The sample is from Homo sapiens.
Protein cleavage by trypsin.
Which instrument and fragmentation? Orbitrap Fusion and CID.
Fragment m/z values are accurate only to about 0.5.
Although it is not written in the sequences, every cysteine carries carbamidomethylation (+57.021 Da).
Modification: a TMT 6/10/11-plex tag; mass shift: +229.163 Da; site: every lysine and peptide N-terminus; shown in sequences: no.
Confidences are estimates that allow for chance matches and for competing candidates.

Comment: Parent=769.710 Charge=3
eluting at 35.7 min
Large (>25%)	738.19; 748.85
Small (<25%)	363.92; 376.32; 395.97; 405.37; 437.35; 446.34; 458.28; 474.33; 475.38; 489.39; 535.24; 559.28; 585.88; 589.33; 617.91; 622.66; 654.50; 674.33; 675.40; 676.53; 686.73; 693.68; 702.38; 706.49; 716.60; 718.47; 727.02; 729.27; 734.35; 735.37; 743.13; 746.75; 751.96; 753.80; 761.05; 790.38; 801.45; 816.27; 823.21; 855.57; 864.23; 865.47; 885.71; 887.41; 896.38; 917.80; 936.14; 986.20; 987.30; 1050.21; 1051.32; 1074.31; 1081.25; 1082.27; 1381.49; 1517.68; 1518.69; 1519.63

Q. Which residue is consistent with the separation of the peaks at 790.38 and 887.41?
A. The step is 97.03; proline (P) has residue mass 97.05 and matches it.

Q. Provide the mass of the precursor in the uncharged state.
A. 2306.108 Da, which is the difference m/z − 1.00728 multiplied by 3.

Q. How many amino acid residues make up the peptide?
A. It contains 18 residues.

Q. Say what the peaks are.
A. 474.33 y4 | 1517.68 y13 | 790.38 b5 | 395.97 b5²⁺ | 887.41 b6 +P | 686.73 b10²⁺ | 743.13 b11²⁺ +I | 917.80 b14²⁺ +M[Oxidation]SD | 475.38 y4 M+1

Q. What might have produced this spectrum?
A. RAM[Oxidation]ADPEVQQIM[Oxidation]SDPAMR (almost certain, 99%)

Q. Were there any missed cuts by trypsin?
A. Yes, 1: after R1.